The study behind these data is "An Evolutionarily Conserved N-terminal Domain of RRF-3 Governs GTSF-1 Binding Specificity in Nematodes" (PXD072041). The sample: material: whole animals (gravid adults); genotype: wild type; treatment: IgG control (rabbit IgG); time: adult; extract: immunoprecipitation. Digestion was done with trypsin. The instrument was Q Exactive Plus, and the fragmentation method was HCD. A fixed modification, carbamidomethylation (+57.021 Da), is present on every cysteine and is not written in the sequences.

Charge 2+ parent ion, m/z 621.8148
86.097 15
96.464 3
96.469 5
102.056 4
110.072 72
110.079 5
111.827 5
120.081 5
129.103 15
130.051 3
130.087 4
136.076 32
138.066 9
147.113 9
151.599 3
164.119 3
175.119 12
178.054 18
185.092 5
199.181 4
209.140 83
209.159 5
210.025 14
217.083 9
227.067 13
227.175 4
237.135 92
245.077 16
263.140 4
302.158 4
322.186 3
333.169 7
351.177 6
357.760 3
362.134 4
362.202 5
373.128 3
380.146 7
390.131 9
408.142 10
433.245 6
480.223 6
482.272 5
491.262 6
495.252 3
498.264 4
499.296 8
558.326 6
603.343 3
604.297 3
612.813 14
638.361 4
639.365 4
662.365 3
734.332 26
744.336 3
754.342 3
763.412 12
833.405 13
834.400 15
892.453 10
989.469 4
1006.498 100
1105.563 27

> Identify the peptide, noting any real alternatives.
  HVNETYPNLR: 0.99

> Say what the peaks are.
1006.498 = y8, 237.135 = b2, 209.140 = a2, 110.072 = H immonium, 136.076 = Y immonium, 1105.563 = y9, 86.097 = L/I immonium, 612.813 = parent-H2O 2+, 763.412 = y6, 175.119 = y1, 892.453 = y7, 499.296 = y4, 333.169 = b3-H2O, 480.223 = b4, 351.177 = b3, 482.272 = y4-NH3, 989.469 = y8-NH3, 102.056 = E immonium, 744.336 = b6, 662.365 = y5

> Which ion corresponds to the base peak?
The ion observed at m/z 1006.498 is y8. It represents the last 8 residues (NETYPNLR), charge 1+.